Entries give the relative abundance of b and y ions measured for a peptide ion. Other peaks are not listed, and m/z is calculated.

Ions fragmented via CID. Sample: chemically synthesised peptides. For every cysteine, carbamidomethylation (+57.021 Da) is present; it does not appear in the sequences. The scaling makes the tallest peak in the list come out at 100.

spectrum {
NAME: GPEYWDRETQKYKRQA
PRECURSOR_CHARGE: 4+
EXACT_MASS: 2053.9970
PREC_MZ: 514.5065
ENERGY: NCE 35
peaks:
155.081 <84.0%> b2
218.114 <1.2%> y2
222.462 <0.4%> y5(3+)
251.658 <3.4%> y4(2+)
265.161 <5.1%> y6(3+)
284.124 <94.7%> b3
333.190 <56.3%> y5(2+)
341.530 <9.9%> y8(3+)
374.215 <16.7%> y3
384.544 <6.4%> y9(3+)
397.238 <20.0%> y6(2+)
447.187 <46.6%> b4
452.701 <43.6%> b7(2+)
461.267 <29.0%> y7(2+)
502.310 <67.2%> y4
517.222 <2.9%> b8(2+)
567.746 <36.2%> b9(2+)
576.312 <70.3%> y9(2+)
613.304 <12.1%> b14(3+)
631.775 <11.9%> b10(2+)
633.267 <33.6%> b5
654.363 <76.6%> y10(2+)
655.990 <20.5%> b15(3+)
665.373 <65.7%> y5
666.666 <100.0%> y15(3+)
695.823 <8.9%> b11(2+)
711.876 <9.1%> y11(2+)
748.294 <15.9%> b6
777.355 <2.8%> b12(2+)
793.468 <18.2%> y6
804.916 <24.8%> y12(2+)
841.402 <2.1%> b13(2+)
886.447 <4.2%> y13(2+)
904.395 <1.4%> b7
919.453 <0.8%> b14(2+)
921.526 <1.2%> y7
1022.574 <0.6%> y8
1033.437 <1.6%> b8
1262.544 <2.1%> b10
}

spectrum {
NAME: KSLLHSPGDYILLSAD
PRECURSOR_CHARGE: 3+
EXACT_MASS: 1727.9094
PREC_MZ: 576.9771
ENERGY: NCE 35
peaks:
165.113 <0.1%> b3(2+)
205.082 <5.9%> y2
216.134 <0.1%> b2
221.655 <0.2%> b4(2+)
290.184 <0.4%> b5(2+)
292.114 <14.6%> y3
329.218 <0.2%> b3
333.700 <0.5%> b6(2+)
382.227 <0.2%> b7(2+)
405.198 <9.0%> y4
410.737 <0.2%> b8(2+)
468.251 <1.4%> b9(2+)
518.282 <7.9%> y5
549.783 <19.4%> b10(2+)
579.361 <0.3%> b5
606.325 <15.8%> b11(2+)
631.366 <1.4%> y6
644.314 <0.5%> y12(2+)
662.867 <41.4%> b12(2+)
666.393 <1.0%> b6
719.409 <100.0%> b13(2+)
757.398 <0.6%> y14(2+)
762.925 <67.0%> b14(2+)
763.446 <68.4%> b7
794.429 <0.8%> y7
798.443 <56.1%> b15(2+)
800.914 <1.0%> y15(2+)
820.468 <0.2%> b8
909.456 <0.3%> y8
935.495 <0.3%> b9
966.478 <0.2%> y9
1063.531 <0.1%> y10
1098.558 <0.1%> b10
1150.563 <0.1%> y11
1211.642 <0.1%> b11
1287.622 <0.1%> y12
1324.726 <0.1%> b12
}

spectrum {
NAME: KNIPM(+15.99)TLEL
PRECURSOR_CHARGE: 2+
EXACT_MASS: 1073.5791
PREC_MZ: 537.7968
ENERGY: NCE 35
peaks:
227.145 <0.5%> b4(2+)
243.145 <28.6%> b2
261.145 <14.6%> y2
300.662 <0.1%> b5(2+)
351.186 <0.9%> b6(2+)
356.229 <88.4%> b3
374.229 <3.0%> y3
407.728 <6.2%> b7(2+)
453.282 <2.2%> b4
472.250 <77.1%> b8(2+)
475.276 <9.6%> y4
600.317 <13.0%> b5
622.312 <2.0%> y5
701.365 <14.2%> b6
719.364 <100.0%> y6
814.449 <52.4%> b7
832.448 <2.9%> y7
943.492 <32.4%> b8
946.491 <0.4%> y8
}

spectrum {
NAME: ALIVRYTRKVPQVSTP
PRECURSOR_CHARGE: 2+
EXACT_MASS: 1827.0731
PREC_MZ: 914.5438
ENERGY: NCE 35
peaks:
298.213 <4.2%> b3
397.281 <2.6%> b4
403.219 <0.9%> y4
487.301 <2.6%> b8(2+)
531.277 <1.7%> y5
551.348 <7.6%> b9(2+)
553.382 <14.4%> b5
600.882 <5.6%> b10(2+)
628.330 <15.9%> y6
638.356 <0.5%> y11(2+)
649.409 <2.5%> b11(2+)
713.438 <15.1%> b12(2+)
716.407 <9.7%> y12(2+)
716.445 <9.7%> b6
727.398 <8.0%> y7
762.972 <19.4%> b13(2+)
765.941 <9.3%> y13(2+)
806.488 <12.1%> b14(2+)
817.493 <9.8%> b7
822.483 <20.6%> y14(2+)
855.493 <20.0%> y8
857.012 <100.0%> b15(2+)
879.025 <6.2%> y15(2+)
973.594 <27.2%> b8
1011.595 <5.3%> y9
1101.689 <10.8%> b9
1112.642 <11.1%> y10
1200.758 <23.3%> b10
1275.706 <20.8%> y11
1297.810 <1.4%> b11
1425.869 <1.8%> b12
}

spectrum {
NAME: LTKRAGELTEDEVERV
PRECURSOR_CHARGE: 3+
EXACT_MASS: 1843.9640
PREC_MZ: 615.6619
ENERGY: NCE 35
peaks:
215.139 <11.4%> b2
250.171 <0.1%> b4(2+)
274.187 <13.9%> y2
314.200 <1.5%> b6(2+)
316.174 <0.3%> y5(2+)
343.234 <2.4%> b3
378.722 <10.6%> b7(2+)
403.230 <35.2%> y3
435.264 <21.2%> b8(2+)
438.209 <1.4%> y7(2+)
485.788 <33.1%> b9(2+)
488.733 <4.8%> y8(2+)
499.335 <9.8%> b4
502.298 <53.2%> y4
545.275 <6.3%> y9(2+)
550.309 <50.2%> b10(2+)
570.372 <17.8%> b5
607.822 <14.8%> b11(2+)
609.796 <9.9%> y10(2+)
627.394 <5.9%> b6
631.341 <46.8%> y5
638.307 <1.4%> y11(2+)
672.344 <20.1%> b12(2+)
673.825 <1.4%> y12(2+)
721.878 <18.3%> b13(2+)
746.368 <100.0%> y6
751.876 <17.5%> y13(2+)
756.436 <29.3%> b7
786.399 <15.2%> b14(2+)
815.923 <75.9%> y14(2+)
864.450 <8.7%> b15(2+)
866.447 <27.1%> y15(2+)
869.520 <27.3%> b8
875.411 <55.4%> y7
970.568 <8.5%> b9
976.458 <31.6%> y8
1089.542 <4.3%> y9
1099.611 <4.9%> b10
1214.638 <1.1%> b11
1218.585 <0.4%> y10
1275.606 <0.3%> y11
1343.680 <0.8%> b12
1346.643 <0.3%> y12
}

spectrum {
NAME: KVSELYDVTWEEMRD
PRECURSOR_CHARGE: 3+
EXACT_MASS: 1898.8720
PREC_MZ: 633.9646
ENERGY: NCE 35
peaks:
211.097 <0.4%> y3(2+)
228.171 <0.7%> b2
275.618 <0.3%> y4(2+)
279.168 <1.2%> b5(2+)
290.146 <9.7%> y2
315.203 <1.4%> b3
340.139 <1.9%> y5(2+)
418.213 <3.0%> b7(2+)
421.186 <16.0%> y3
433.179 <28.6%> y6(2+)
444.245 <3.9%> b4
467.748 <12.4%> b8(2+)
483.703 <16.0%> y7(2+)
518.271 <23.1%> b9(2+)
533.237 <3.6%> y8(2+)
550.229 <40.1%> y4
557.329 <9.6%> b5
611.311 <18.6%> b10(2+)
672.282 <3.2%> y10(2+)
675.832 <43.4%> b11(2+)
679.272 <53.1%> y5
720.393 <6.7%> b6
728.824 <1.1%> y11(2+)
740.354 <27.3%> b12(2+)
793.346 <2.1%> y12(2+)
805.874 <10.8%> b13(2+)
835.420 <15.0%> b7
865.351 <28.5%> y6
883.925 <100.0%> b14(2+)
886.396 <9.5%> y14(2+)
934.488 <21.3%> b8
966.399 <13.4%> y7
1035.536 <20.6%> b9
1065.467 <1.0%> y8
1180.494 <1.2%> y9
1221.615 <2.8%> b10
1343.557 <0.1%> y10
1350.658 <0.3%> b11
1479.700 <0.1%> b12
}

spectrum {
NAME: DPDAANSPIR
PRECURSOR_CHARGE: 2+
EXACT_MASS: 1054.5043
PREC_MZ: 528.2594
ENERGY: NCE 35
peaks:
175.119 <4.4%> y1
213.087 <11.6%> b2
288.203 <1.9%> y2
328.114 <36.6%> b3
329.188 <4.3%> y6(2+)
385.256 <28.6%> y3
399.151 <48.7%> b4
422.220 <4.6%> y8(2+)
470.188 <73.2%> b5
470.746 <73.2%> y9(2+)
472.288 <40.7%> y4
584.231 <18.7%> b6
586.331 <73.5%> y5
657.368 <100.0%> y6
671.263 <17.9%> b7
728.405 <36.3%> y7
768.316 <0.5%> b8
843.432 <23.2%> y8
881.400 <5.5%> b9
940.485 <0.1%> y9
}

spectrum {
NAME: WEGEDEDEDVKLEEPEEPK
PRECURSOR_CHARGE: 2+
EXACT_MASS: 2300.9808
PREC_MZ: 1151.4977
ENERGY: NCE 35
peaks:
373.151 <7.2%> b3
373.208 <7.2%> y3
502.193 <10.7%> b4
502.251 <10.7%> y4
599.304 <100.0%> y5
599.322 <100.0%> y10(2+)
617.220 <16.6%> b5
666.765 <2.7%> b11(2+)
723.307 <4.0%> b12(2+)
728.346 <42.0%> y6
746.263 <5.1%> b6
843.391 <12.5%> y14(2+)
852.350 <3.9%> b14(2+)
857.389 <47.7%> y7
861.290 <29.4%> b7
900.876 <11.9%> b15(2+)
900.905 <11.9%> y15(2+)
965.397 <6.7%> b16(2+)
965.426 <6.7%> y16(2+)
970.473 <89.9%> y8
990.332 <8.2%> b8
993.937 <45.3%> y17(2+)
1029.919 <47.4%> b17(2+)
1058.458 <8.4%> y18(2+)
1078.445 <5.1%> b18(2+)
1098.568 <91.9%> y9
1105.359 <47.6%> b9
1197.636 <96.2%> y10
1204.428 <12.9%> b10
1312.663 <32.2%> y11
1332.523 <19.2%> b11
1441.706 <61.5%> y12
1445.607 <23.9%> b12
1556.733 <38.6%> y13
1574.649 <53.4%> b13
1685.775 <27.9%> y14
1703.692 <85.0%> b14
1800.745 <11.7%> b15
1800.802 <11.7%> y15
1986.866 <4.7%> y17
}

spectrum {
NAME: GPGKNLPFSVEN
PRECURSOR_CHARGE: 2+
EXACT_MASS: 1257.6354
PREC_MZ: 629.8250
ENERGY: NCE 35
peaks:
212.103 <0.6%> b3
262.103 <8.8%> y2
284.166 <0.4%> b6(2+)
340.198 <5.8%> b4
361.172 <3.8%> y3
406.227 <0.3%> b8(2+)
448.204 <7.3%> y4
449.743 <3.3%> b9(2+)
454.241 <4.3%> b5
499.277 <8.1%> b10(2+)
524.277 <0.8%> y9(2+)
552.788 <0.2%> y10(2+)
563.798 <37.1%> b11(2+)
567.325 <92.9%> b6
595.272 <4.8%> y5
601.314 <2.8%> y11(2+)
664.378 <6.1%> b7
692.325 <100.0%> y6
805.409 <4.9%> y7
811.446 <26.5%> b8
898.478 <16.6%> b9
919.452 <2.5%> y8
997.547 <55.8%> b10
1047.547 <1.0%> y9
1104.568 <3.1%> y10
1126.589 <8.6%> b11
}

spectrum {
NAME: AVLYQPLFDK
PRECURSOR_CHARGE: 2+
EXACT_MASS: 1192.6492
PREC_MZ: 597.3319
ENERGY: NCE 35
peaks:
171.113 <2.4%> b2
262.140 <6.5%> y2
284.197 <20.0%> b3
310.176 <0.1%> y5(2+)
374.205 <1.0%> y6(2+)
409.208 <8.2%> y3
447.260 <14.0%> b4
455.737 <2.2%> y7(2+)
512.279 <100.0%> y8(2+)
522.292 <0.9%> y4
561.813 <3.2%> y9(2+)
575.319 <22.2%> b5
619.345 <60.2%> y5
672.372 <0.6%> b6
747.404 <40.8%> y6
785.456 <5.9%> b7
910.467 <54.3%> y7
932.524 <8.6%> b8
1023.551 <47.7%> y8
1047.551 <2.3%> b9
1122.619 <0.1%> y9
}

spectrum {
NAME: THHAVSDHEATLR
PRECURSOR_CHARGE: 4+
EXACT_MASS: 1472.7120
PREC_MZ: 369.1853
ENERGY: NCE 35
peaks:
149.741 <0.2%> b4(3+)
175.119 <12.3%> y1
182.764 <5.3%> b5(3+)
188.590 <3.8%> b3(2+)
195.129 <3.9%> y3(2+)
224.109 <4.0%> b4(2+)
230.648 <0.5%> y4(2+)
239.114 <9.0%> b2
250.117 <0.2%> b7(3+)
273.643 <16.7%> b5(2+)
288.203 <12.3%> y2
295.169 <2.7%> y5(2+)
295.804 <24.2%> b8(3+)
310.154 <1.8%> y8(3+)
317.159 <1.5%> b6(2+)
338.818 <65.0%> b9(3+)
343.177 <2.4%> y9(3+)
362.497 <24.0%> b10(3+)
363.698 <7.8%> y6(2+)
374.672 <5.8%> b7(2+)
376.173 <12.4%> b3
389.251 <26.2%> y3
396.179 <1.1%> b11(3+)
412.542 <14.9%> y11(3+)
421.212 <5.3%> y7(2+)
443.202 <32.8%> b8(2+)
447.210 <13.0%> b4
458.229 <40.7%> y12(3+)
460.288 <62.1%> y4
464.728 <100.0%> y8(2+)
507.723 <5.1%> b9(2+)
514.262 <24.2%> y9(2+)
543.242 <1.5%> b10(2+)
546.278 <1.5%> b5
549.781 <6.7%> y10(2+)
589.330 <15.3%> y5
593.765 <0.5%> b11(2+)
618.310 <0.7%> y11(2+)
633.310 <0.4%> b6
650.307 <0.5%> b12(2+)
686.839 <0.1%> y12(2+)
726.389 <0.5%> y6
748.337 <4.3%> b7
928.448 <0.1%> y8
}

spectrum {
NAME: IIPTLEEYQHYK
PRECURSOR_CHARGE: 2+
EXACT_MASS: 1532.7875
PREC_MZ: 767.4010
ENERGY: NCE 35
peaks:
227.175 <0.4%> b2
310.176 <0.8%> y2
324.228 <0.1%> b3
425.276 <0.4%> b4
434.203 <0.1%> y6(2+)
447.235 <1.0%> y3
538.360 <0.4%> b5
555.267 <1.5%> y8(2+)
575.294 <0.7%> y4
605.791 <0.8%> y9(2+)
654.317 <100.0%> y10(2+)
667.403 <0.6%> b6
694.348 <0.4%> b11(2+)
710.859 <2.6%> y11(2+)
738.357 <2.2%> y5
796.445 <0.3%> b7
867.400 <2.0%> y6
959.508 <0.5%> b8
996.442 <3.6%> y7
1087.567 <0.5%> b9
1109.526 <2.8%> y8
1210.574 <0.7%> y9
1224.626 <0.9%> b10
1307.627 <7.9%> y10
1387.689 <0.7%> b11
1420.711 <0.1%> y11
}

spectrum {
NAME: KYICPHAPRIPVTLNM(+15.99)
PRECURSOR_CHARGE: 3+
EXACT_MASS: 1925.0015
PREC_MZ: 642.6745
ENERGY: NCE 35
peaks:
280.096 <10.2%> y2
283.144 <0.6%> b4(2+)
292.166 <1.0%> b2
393.180 <3.0%> y3
400.200 <6.2%> b6(2+)
405.250 <1.3%> b3
435.718 <6.6%> b7(2+)
480.271 <1.1%> y8(2+)
484.245 <2.8%> b8(2+)
494.228 <6.1%> y4
528.797 <3.9%> y9(2+)
562.295 <4.7%> b9(2+)
564.316 <4.0%> y10(2+)
593.296 <5.9%> y5
618.837 <10.0%> b10(2+)
662.333 <1.6%> b5
667.364 <1.2%> b11(2+)
681.372 <1.8%> y12(2+)
690.349 <4.6%> y6
716.898 <21.9%> b12(2+)
761.387 <3.8%> y13(2+)
767.422 <25.7%> b13(2+)
799.392 <4.7%> b6
803.433 <3.3%> y7
817.929 <11.9%> y14(2+)
823.964 <82.7%> b14(2+)
870.429 <2.3%> b7
880.985 <100.0%> b15(2+)
899.461 <32.2%> y15(2+)
959.534 <0.3%> y8
967.482 <1.0%> b8
1056.587 <3.7%> y9
1123.583 <0.5%> b9
1127.624 <0.3%> y10
1236.667 <0.3%> b10
}